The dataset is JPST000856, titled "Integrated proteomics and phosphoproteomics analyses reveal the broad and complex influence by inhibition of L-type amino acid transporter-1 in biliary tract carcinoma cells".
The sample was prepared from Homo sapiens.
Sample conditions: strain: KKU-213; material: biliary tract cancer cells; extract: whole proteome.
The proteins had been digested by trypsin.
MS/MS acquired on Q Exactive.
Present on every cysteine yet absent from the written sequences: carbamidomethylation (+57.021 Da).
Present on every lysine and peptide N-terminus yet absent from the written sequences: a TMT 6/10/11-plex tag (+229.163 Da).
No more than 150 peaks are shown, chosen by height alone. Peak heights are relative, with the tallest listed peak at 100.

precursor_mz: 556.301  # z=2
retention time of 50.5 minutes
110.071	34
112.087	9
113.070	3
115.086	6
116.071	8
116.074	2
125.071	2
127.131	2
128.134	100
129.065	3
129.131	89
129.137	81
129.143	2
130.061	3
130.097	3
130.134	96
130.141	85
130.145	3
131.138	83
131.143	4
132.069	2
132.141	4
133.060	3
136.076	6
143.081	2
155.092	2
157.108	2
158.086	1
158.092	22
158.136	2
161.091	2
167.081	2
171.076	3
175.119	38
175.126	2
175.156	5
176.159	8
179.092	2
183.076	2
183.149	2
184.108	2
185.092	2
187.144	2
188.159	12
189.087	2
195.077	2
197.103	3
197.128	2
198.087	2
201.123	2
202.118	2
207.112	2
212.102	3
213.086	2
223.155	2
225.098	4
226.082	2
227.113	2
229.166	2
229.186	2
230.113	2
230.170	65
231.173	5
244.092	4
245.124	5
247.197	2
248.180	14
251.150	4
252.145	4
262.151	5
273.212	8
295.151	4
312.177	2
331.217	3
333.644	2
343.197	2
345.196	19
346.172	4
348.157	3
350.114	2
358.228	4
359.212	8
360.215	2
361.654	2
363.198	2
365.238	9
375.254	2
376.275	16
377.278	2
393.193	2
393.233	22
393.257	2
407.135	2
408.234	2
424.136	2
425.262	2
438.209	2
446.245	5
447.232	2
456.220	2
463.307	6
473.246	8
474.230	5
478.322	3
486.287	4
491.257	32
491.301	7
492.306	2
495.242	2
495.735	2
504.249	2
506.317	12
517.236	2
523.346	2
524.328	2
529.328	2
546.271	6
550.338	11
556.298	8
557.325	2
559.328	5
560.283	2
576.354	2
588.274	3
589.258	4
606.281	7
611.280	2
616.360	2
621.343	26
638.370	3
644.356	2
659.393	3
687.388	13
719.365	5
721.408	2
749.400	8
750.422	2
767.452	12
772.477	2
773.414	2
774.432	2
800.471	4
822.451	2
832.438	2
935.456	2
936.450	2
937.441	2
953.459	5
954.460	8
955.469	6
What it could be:
- YLN[+0.9840]QTSR, probability 99%
Calculated mass: 1110.5872 Da | Share of listed intensity explained: 67% | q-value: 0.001 | Protein: Squalene synthase (FDFT1, P37268) | Precursor neutral mass: 1110.587 Da
Assigned peaks: y1 (175.119); y2 (262.151); y3 (363.198); y4 (491.257); y5 (606.281); y6 (719.365); b1 (393.233); b2 (506.317); b3 (621.343); b4 (749.400); y1-H2O (157.108); y1-NH3 (158.092); y2-NH3 (245.124); y3-NH3 (346.172); y4-H2O (473.246); y4-NH3 (474.230); y5-H2O (588.274); y5-NH3 (589.258); b5-H2O (832.438); a1 (365.238); a2 (478.322); a4 (721.408); prec^2+ (556.298); imm(R-NH3) (112.087); imm(Y) (136.076); tag ion (230.170); reporter (127.131); reporter (128.134); reporter (129.131); reporter (129.137); reporter (129.143); reporter (130.134); reporter (130.141); reporter (130.145); reporter (131.138); reporter (131.143); reporter iso1 (132.141); tag ion iso1 (231.173)